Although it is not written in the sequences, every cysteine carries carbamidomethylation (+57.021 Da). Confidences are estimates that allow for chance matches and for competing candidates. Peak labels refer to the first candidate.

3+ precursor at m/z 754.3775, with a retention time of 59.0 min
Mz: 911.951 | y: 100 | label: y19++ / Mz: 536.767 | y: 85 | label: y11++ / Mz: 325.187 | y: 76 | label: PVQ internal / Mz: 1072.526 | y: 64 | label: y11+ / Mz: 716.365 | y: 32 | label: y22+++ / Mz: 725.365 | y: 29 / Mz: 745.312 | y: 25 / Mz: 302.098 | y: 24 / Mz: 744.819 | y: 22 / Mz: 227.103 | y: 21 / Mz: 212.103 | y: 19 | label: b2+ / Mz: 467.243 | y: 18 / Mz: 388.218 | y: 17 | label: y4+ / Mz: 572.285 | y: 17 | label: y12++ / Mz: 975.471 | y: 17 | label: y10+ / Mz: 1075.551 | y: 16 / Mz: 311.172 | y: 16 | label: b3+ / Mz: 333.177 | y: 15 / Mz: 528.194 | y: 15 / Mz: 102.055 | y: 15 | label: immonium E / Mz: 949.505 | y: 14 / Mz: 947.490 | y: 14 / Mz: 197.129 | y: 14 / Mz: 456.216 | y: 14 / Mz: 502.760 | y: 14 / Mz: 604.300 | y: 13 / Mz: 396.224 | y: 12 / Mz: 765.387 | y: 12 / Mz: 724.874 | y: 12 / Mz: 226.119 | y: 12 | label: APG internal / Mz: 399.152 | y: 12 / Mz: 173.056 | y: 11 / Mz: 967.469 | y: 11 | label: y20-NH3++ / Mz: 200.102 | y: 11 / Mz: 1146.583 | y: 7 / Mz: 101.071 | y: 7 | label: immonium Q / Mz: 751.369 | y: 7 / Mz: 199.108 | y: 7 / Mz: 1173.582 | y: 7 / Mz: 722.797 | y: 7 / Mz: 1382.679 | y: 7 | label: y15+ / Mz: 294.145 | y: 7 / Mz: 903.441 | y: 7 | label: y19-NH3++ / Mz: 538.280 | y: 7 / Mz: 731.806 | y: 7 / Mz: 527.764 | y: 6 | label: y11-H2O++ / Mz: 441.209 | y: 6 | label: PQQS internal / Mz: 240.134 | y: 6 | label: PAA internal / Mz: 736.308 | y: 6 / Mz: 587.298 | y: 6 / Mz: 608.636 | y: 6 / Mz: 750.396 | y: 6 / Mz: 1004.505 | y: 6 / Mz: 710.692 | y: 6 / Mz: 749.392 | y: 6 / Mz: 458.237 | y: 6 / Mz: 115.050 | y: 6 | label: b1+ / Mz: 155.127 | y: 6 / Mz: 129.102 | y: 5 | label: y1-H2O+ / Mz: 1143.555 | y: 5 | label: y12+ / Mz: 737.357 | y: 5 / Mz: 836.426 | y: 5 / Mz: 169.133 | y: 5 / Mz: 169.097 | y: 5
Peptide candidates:
#1 [+43.0058]-APVQPQQSPAAAPGGTDEKPSGK - high, 90%
Modified residues: carbamylation on the N-terminus; Elemental formula: C95H153N29O35; Share of listed intensity explained: 53%; Organism: Homo sapiens

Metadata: This sample is of Homo sapiens origin. Sample conditions: material: cells; strain: 143B.TK- and its rho0 derivative (mixed); method: SILAC labelling, Q Exactive; silac mix: rho0 cells versus parental 143B.TK- cells. Proteolysis was carried out with trypsin. Ions fragmented via HCD.